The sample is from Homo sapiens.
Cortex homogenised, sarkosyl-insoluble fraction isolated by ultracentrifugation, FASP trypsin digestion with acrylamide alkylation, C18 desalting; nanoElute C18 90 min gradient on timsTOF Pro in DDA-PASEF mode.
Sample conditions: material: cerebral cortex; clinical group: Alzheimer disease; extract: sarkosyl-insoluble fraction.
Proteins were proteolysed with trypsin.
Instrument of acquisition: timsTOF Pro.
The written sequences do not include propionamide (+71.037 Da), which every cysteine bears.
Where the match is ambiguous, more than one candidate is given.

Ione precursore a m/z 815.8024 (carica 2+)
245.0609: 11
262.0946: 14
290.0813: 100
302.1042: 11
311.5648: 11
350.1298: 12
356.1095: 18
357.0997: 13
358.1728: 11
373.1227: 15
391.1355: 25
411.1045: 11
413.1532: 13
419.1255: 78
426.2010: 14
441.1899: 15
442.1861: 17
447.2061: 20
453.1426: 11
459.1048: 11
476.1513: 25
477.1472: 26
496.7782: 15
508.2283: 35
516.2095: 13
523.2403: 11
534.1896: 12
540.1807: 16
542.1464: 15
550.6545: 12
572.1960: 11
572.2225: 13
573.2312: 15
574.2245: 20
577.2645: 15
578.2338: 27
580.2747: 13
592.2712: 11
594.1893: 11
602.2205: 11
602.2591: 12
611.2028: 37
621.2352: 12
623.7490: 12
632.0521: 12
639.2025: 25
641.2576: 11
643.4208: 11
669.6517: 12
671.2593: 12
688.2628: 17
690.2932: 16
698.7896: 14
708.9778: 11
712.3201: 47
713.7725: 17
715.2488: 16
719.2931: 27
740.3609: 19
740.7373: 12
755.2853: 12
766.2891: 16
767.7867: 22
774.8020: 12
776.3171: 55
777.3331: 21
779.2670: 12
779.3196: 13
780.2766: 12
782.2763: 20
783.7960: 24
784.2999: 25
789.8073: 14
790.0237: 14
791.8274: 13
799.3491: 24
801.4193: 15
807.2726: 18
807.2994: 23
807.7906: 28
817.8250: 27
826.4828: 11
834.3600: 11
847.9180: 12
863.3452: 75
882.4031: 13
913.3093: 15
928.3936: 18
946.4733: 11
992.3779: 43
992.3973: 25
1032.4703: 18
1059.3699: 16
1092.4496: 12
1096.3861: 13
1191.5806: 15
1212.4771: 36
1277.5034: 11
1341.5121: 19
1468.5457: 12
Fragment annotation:
441.1899 y3 +M(ox)M(ox)K
572.2225 y4 +M
719.2931 y5 +F
776.3171 y6 +G
863.3452 y7 +S
992.3973 y8 +E
578.2338 y9++ +Y
1212.4771 y10 +G
1341.5121 y11 +E
671.2593 y11++
290.0813 b2 +CD
419.1255 b3 +E
476.1513 b4 +G
639.2025 b5 +Y
1059.3699 b9
508.2283 y4-CH4SO
712.3201 y6-CH4SO
799.3491 y7-CH4SO
928.3936 y8-CH4SO
391.1355 a3
783.7960 p-CH4SO++
807.2726 p-NH3++
784.2999 p-CH4SO++ M+1
Rank 1: CDEGYESGFMM(ox)M(ox)K
Assignment confidence: likely
Could also be: CDEGYESGFM(ox)M(ox)MK (unlikely); CDEGYESGFM(ox)MM(ox)K (unlikely)
From protein: Fibrillin-1 (FBN1, P35555)
Position in protein: 1097-1109
Species: Homo sapiens